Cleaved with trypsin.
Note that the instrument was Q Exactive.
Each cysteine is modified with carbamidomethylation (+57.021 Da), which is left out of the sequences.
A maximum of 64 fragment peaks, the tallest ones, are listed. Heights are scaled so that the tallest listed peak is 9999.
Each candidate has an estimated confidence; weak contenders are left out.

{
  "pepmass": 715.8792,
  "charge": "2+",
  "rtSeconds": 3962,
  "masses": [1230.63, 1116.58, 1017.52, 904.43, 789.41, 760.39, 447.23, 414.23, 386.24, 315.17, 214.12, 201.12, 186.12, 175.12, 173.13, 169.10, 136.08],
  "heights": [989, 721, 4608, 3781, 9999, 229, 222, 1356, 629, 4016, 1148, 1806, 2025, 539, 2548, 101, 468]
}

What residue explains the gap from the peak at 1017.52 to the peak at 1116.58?
They sit 99.06 apart, and that matches valine (V) (residue mass 99.07).

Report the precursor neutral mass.
1429.744 Da, calculated as (m/z − 1.00728) × 2.

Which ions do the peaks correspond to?
175.12 is y1 +R; 789.41 is y7; 904.43 is y8 +D; 1017.52 is y9 +L; 1116.58 is y10 +V; 1230.63 is y11 +N; 201.12 is b2 +SI; 315.17 is b3 +N; 414.23 is b4 +V; 173.13 is a2; 386.24 is a4; 186.12 is int NV-28; 214.12 is int NV

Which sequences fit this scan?
SINVLDPTSELSR (99%)

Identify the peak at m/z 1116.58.
That's y10 at m/z 1116.58, in other words the last 10 residues (VLDPTSELSR), charge 1+.

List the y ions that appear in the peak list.
y1, y7, y8, y9, y10 and y11.

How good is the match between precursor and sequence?
A theoretical m/z of 715.8779 puts the error at +1.8 ppm.